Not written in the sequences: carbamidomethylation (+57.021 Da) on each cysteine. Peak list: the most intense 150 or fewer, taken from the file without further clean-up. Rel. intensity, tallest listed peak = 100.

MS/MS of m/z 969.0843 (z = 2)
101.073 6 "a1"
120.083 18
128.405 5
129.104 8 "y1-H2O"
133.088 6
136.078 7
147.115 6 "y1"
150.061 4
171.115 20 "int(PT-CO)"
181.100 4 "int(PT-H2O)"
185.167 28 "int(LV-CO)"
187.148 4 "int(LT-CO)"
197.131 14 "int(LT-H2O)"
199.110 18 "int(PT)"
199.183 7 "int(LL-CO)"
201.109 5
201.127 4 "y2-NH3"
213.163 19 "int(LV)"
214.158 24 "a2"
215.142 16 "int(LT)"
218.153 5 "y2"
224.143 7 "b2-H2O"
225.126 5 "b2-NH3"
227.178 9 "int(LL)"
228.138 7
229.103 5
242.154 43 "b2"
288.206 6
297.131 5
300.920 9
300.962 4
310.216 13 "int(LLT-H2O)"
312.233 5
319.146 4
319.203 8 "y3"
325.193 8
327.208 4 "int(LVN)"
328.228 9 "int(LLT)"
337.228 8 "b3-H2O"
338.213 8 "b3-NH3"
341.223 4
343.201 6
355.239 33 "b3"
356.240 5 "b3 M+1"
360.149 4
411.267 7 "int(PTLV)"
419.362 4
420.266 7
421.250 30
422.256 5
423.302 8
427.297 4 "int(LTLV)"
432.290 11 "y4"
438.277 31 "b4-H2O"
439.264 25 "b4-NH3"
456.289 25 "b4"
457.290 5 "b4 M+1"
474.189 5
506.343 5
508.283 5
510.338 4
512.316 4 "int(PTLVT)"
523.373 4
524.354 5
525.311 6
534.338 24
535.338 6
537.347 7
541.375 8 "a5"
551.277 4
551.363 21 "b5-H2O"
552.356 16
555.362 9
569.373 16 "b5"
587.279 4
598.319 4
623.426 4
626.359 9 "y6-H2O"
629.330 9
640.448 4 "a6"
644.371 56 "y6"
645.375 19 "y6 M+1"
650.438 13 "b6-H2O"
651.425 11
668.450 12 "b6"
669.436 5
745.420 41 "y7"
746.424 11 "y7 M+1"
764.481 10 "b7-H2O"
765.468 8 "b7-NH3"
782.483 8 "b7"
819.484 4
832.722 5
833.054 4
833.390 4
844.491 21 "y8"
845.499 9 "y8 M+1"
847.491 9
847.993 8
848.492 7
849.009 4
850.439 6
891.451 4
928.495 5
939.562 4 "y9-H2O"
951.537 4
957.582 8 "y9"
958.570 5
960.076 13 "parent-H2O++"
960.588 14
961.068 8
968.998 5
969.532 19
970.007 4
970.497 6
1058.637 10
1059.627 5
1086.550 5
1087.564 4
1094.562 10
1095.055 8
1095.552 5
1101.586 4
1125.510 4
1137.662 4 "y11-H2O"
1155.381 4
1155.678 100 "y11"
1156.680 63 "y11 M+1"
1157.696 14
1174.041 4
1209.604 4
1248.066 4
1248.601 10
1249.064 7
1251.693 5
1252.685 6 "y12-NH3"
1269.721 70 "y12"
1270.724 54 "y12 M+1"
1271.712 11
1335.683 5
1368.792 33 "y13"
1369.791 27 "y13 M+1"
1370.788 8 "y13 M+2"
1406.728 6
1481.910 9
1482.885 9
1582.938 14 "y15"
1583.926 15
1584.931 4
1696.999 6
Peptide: QLLTLVNPTLVTPDLTAK, secure
Modified residues: none
Precursor error: +15.3 ppm
Bonds covered: 14 of 17
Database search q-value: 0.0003
Order taken from the database: Q1-L2, P8-T9, P13-D14

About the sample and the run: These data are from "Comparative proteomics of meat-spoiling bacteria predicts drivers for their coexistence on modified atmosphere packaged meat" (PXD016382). The sample: material: bacterial cells; medium: meat simulation medium; time: exponential growth phase. The proteins underwent trypsin digestion. For these measurements the instrument was Q Exactive HF-X and fragmentation was done by HCD.